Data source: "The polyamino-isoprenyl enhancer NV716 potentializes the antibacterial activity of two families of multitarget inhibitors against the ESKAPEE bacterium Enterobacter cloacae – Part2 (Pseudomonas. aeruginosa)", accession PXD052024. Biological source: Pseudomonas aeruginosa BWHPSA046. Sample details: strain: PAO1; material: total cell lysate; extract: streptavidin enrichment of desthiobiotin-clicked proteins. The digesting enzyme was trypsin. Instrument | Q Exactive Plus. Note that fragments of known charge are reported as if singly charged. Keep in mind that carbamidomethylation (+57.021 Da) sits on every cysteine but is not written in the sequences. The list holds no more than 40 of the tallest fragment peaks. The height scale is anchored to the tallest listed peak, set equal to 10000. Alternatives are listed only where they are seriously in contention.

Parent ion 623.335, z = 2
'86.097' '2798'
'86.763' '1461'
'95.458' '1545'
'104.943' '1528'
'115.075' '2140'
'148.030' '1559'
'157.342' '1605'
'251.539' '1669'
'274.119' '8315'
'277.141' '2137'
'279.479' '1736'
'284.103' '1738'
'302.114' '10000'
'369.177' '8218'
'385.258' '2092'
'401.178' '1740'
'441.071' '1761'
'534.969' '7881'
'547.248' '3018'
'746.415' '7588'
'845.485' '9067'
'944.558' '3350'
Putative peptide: DWVVVFDIPR
Reliability: fairly high
Mods: none
Matched intensity: 56%
Bond coverage: 4 of 9
Protein match: Nitrous-oxide reductase (nosZ, Q9HYL2)
Protein positions: 271-280
Measured neutral mass: 1244.655 Da
Stretches of unproven order: D1-W2, V5-D7, I8-R10
Peak annotations: y3 at 385.258 | y6 at 746.415 | y7 at 845.485 | y8 at 944.558 | b2 at 302.114 | b3 at 401.178 | b2-H2O at 284.103 | a2 at 274.119 | immonium L/I at 86.097